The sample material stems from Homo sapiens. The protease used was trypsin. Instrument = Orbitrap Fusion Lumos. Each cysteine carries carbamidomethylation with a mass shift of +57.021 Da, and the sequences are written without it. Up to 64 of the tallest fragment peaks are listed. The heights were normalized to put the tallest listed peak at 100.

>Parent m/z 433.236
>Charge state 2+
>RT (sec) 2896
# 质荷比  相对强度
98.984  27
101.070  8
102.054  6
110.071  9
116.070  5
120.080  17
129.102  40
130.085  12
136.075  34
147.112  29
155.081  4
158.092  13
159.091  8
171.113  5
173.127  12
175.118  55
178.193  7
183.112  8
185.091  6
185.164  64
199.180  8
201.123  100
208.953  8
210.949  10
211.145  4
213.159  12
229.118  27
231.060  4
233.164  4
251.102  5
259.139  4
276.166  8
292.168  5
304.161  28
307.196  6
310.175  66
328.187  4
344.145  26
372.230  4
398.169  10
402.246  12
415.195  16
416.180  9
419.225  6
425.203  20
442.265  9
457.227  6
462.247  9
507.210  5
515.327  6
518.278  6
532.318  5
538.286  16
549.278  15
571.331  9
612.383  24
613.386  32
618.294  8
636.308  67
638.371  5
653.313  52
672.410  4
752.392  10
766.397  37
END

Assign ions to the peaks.
- 147.112: y1 +K
- 310.175: y2 +Y
- 425.203: y3 +D
- 538.286: y4 +I
- 653.313: y5 +D
- 766.397: y6 +L
- 213.159: b2 +VL
- 328.187: b3 +D
- 129.102: y1-H2O
- 130.085: y1-NH3
- 292.168: y2-H2O
- 185.164: a2
- 344.145: int. DID
- 457.227: int. LDID
- 507.210: int. DIDY
- 136.075: Y immonium

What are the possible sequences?
VLDIDYK
ID confidence: very high, 99%

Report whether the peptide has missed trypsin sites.
Missed sites: 0.